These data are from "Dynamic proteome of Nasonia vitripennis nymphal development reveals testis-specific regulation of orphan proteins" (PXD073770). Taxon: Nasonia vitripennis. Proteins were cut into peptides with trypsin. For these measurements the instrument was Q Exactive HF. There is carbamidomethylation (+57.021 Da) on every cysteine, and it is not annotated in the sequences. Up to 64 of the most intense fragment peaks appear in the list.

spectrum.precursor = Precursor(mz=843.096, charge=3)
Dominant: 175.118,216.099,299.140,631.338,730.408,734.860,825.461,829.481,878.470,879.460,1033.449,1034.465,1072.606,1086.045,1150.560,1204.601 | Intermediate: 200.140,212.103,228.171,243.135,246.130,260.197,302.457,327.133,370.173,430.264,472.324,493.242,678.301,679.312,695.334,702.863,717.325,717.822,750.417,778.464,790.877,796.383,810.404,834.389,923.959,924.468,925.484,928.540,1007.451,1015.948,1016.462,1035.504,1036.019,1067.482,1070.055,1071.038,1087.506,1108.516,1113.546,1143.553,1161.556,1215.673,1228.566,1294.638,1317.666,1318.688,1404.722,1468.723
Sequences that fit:
#1 VKETTFYDLLGVKPGCSQEDLK, probability 0.90
Modified residues: only the fixed ones
Calculated monoisotopic mass: 2526.2676 Da
Backbone bonds with an ion: 7 of 21
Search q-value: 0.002
Source protein: Uncharacterized protein (A0A7M7T8T3)
Protein positions: 2-23
Organism: Nasonia vitripennis
Neutral mass: 2526.266 Da
Fragment matches: b2 228.171; y2 260.197; y9 1033.449; y18++ 1035.504; y19++ 1086.045; y10-H2O 1143.553; y20++ 1150.560; y10 1161.556; y12 1317.666
Apparently also in the isolation window: AAGTSPSGAHTEPWTFVVVSNPSVK (3+, m/z 842.76): y4 430.264; y6 631.338; y7 730.408; y8 829.481; b12 1067.482